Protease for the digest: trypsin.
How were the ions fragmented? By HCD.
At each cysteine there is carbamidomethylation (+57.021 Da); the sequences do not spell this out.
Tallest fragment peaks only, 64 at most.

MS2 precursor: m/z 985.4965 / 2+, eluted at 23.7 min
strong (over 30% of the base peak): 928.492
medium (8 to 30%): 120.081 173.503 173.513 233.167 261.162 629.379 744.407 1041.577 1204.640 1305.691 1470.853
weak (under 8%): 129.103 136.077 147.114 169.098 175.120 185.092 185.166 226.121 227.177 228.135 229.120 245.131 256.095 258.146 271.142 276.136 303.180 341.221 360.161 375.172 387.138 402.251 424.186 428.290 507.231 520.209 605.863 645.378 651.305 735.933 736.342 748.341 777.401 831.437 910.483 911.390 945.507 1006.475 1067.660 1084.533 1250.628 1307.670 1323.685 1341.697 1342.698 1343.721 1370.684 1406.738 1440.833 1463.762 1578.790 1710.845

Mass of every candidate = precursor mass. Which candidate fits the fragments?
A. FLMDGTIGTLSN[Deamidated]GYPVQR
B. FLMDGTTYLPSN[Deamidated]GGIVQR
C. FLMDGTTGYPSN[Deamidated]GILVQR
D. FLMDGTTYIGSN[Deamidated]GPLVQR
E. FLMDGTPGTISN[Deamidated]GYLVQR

Option B: FLMDGTTYLPSN[Deamidated]GGIVQR.

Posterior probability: 0.99
Fragment annotation:
m/z 120.081: immonium F
m/z 136.077: immonium Y
m/z 175.120: y1
m/z 185.092: internal PS
m/z 228.135: internal VQ
m/z 233.167: a2
m/z 261.162: b2
m/z 303.180: y2
m/z 341.221: internal IVQ
m/z 360.161: internal LMD
m/z 402.251: y3
m/z 507.231: b4
m/z 629.379: y6
m/z 744.407: y7
m/z 748.341: b7-H2O
m/z 831.437: y8
m/z 910.483: y9-H2O
m/z 928.492: y9
m/z 1041.577: y10
m/z 1204.640: y11
m/z 1305.691: y12
m/z 1406.738: y13
m/z 1463.762: y14
m/z 1578.790: y15